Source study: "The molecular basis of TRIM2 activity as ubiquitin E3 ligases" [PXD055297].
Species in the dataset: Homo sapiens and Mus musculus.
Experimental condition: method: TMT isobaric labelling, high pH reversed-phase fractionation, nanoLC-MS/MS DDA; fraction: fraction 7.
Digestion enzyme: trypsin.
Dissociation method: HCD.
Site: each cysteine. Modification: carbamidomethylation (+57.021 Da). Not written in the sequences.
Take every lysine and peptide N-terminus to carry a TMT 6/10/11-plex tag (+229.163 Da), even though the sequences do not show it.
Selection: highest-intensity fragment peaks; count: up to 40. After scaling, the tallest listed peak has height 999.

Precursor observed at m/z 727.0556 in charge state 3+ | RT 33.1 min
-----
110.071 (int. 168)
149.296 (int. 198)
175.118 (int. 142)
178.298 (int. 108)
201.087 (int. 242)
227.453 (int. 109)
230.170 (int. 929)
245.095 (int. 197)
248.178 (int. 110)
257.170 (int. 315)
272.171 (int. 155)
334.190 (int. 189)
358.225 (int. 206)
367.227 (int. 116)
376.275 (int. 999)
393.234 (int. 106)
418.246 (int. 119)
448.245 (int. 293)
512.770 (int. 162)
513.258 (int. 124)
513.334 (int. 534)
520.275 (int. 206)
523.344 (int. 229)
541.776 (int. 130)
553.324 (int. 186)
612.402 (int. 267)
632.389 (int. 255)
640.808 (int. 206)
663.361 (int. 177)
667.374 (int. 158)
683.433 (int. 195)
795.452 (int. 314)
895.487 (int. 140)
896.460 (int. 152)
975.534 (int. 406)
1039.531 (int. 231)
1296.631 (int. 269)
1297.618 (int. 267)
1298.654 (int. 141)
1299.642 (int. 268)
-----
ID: HSVNLDEGESAQAVHK [0.99]
Molecular formula: C87[13C]8H153N25[15N]2O31
Precursor error: +0.7 ppm
Bond coverage: 10 of 15
Source protein: Proliferation marker protein Ki-67 (Mki67, E9PVX6)
Observed mass: 2178.145 Da
Residues whose order the peaks leave open: S2-V3, L5-D6, G8-S10, A11-Q12
Interpreted peaks: 376.275 [y1] | 513.334 [y2] | 257.170 [y2 2+] | 612.402 [y3] | 683.433 [y4] | 367.227 [b1] | 553.324 [b3] | 667.374 [b4] | 334.190 [b4 2+] | 895.487 [b6] | 448.245 [b6 2+] | 512.770 [b7 2+] | 1297.618 [b10] | 640.808 [b10-NH3 2+] | 110.071 [imm H] | 230.170 [intact tag]